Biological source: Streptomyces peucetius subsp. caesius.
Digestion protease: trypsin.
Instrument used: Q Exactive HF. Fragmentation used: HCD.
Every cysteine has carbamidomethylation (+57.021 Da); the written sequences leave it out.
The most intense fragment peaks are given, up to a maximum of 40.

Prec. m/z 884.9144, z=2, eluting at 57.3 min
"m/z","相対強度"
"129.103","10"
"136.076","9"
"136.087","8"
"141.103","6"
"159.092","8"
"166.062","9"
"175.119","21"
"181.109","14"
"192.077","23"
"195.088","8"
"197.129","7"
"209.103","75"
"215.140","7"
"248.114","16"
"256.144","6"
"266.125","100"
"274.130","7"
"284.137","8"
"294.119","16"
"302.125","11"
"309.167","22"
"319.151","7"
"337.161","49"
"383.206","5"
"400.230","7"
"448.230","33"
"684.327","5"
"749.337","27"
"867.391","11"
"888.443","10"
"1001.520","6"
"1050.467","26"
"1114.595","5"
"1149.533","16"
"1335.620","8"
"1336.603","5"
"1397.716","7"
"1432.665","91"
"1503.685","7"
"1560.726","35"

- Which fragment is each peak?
    175.119 y1+ +R
  448.230 y3+ +SW
  749.337 y5+ +WD
  1050.467 y8+ +SVD
  1149.533 y9+ +V
  1335.620 y10+ +W
  1432.665 y11+ +P
  1560.726 y13+ +GA
  209.103 b2+ +AH
  266.125 b3+ +G
  337.161 b4+ +A
  248.114 b3-H2O+
  319.151 b4-H2O+
  181.109 a2+
  309.167 a4+
  195.088 internal HG
  256.144 internal PW-CO
  284.137 internal PW
  383.206 internal PWV
  159.092 W immonium

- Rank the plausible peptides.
  1. AHGAPWVSVDWDSWR (confidence 99%)

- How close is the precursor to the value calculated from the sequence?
  With a calculated m/z of 884.9132, the error comes to +1.4 ppm.